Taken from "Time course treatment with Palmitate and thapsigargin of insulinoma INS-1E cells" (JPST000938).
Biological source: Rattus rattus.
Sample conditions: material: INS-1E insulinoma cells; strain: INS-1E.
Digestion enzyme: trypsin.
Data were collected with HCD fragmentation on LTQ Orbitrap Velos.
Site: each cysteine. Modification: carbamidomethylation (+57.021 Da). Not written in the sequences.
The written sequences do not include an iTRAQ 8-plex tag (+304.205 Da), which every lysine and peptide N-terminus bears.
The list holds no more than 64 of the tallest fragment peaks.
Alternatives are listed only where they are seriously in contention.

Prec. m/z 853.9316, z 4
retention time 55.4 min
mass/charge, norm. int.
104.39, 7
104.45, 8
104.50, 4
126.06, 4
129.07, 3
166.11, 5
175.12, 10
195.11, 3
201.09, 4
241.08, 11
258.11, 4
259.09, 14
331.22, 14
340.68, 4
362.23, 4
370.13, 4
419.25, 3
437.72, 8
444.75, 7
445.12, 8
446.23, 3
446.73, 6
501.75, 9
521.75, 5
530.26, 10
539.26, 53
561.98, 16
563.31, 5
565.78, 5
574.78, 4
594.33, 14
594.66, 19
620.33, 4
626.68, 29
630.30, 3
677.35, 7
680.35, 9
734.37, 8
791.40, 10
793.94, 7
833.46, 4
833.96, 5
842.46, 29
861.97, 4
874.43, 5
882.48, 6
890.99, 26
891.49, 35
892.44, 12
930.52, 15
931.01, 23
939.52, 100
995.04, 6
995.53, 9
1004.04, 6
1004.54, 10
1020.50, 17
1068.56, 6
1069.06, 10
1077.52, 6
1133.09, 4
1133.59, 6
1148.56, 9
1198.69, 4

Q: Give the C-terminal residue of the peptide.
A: Arginine, R.

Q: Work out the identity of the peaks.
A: 175.12 y1, 331.22 y2, 166.11 y2++, 680.35 y5, 340.68 y5++, 793.94 y14++, 842.46 y15++, 561.98 y15+++, 890.99 y16++, 594.33 y16+++, 939.52 y17++, 626.68 y17+++, 1004.04 y18++, 1068.56 y19++, 1133.09 y20++, 362.23 b1, 419.25 b2, 563.31 b4, 620.33 b5, 677.35 b6, 734.37 b7, 791.40 b8, 892.44 b9, 1020.50 b10, 1077.52 b11, 1148.56 b12, 833.46 y15-H2O++, 833.96 y15-NH3++, 882.48 y16-NH3++, 930.52 y17-H2O++, 931.01 y17-NH3++, 995.04 y18-H2O++, 995.53 y18-NH3++, 874.43 b9-H2O, 129.07 internal-GA, 195.11 internal-PP, 201.09 internal-AE, 241.08 internal-EE-H2O, 258.11 internal-GAE, 259.09 internal-EE, 594.66 y16+++ 13C, 891.49 y16++ 13C, 1004.54 y18++ 13C, 1069.06 y19++ 13C, 1133.59 y20++ 13C

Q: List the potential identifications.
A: GGGSGGGGTQGAEEEPPPPLQAVLVADSFDRR
ID confidence: 0.99
Could also be: none

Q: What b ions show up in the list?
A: b1, b2, b4, b5, b6, b7, b8, b9, b10, b11 and b12.

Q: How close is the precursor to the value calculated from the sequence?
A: From the calculated m/z, 853.9313, an error of +0.3 ppm follows.

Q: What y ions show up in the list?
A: y1, y2, y5, y14, y15, y16, y17, y18, y19 and y20.